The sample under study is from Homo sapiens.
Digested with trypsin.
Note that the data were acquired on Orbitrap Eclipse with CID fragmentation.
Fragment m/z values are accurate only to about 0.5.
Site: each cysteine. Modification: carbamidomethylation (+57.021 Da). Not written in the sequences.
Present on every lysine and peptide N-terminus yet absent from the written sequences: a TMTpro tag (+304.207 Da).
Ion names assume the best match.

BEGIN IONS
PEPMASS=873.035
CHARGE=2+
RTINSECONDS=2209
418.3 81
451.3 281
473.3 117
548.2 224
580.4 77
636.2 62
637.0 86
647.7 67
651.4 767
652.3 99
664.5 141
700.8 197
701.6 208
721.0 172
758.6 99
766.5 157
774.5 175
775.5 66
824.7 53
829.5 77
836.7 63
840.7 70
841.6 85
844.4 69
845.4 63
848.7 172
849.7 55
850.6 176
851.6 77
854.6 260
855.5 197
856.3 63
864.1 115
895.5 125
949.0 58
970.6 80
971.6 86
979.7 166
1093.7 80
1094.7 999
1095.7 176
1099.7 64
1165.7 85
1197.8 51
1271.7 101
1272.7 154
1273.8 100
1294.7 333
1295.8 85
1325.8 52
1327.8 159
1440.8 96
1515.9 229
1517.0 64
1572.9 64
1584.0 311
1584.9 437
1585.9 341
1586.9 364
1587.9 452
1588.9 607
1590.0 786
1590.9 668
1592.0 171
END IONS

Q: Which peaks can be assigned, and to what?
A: y_1 +K (451.3), y_2 +E (580.4), y_3 +A (651.4), y_4 +D (766.5), y_5 +E (895.5), y_6 +K (1327.8), y_6++ (664.5), b_1 +L (418.3), b_2 +K (850.6), b_3 +E (979.7), b_4 +D (1094.7), b_5 +A (1165.7), b_6 +E (1294.7), p-H2O++ (864.1), y_3 isotope (652.3), b_2 isotope (851.6), b_4 isotope (1095.7), b_6 isotope (1295.8)

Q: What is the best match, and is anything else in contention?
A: LKEDAEK
Conf.: confident

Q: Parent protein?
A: Guanine nucleotide-binding protein G(t) subunit alpha-1 (GNAT1, P11488), residues 19 to 25.

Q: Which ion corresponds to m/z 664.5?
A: For m/z 664.5, the assignment is y_6++: the last 6 residues (KEDAEK), charge 2+.

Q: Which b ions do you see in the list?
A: b1, b2, b3, b4, b5 and b6.

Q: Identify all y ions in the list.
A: y1, y2, y3, y4, y5 and y6.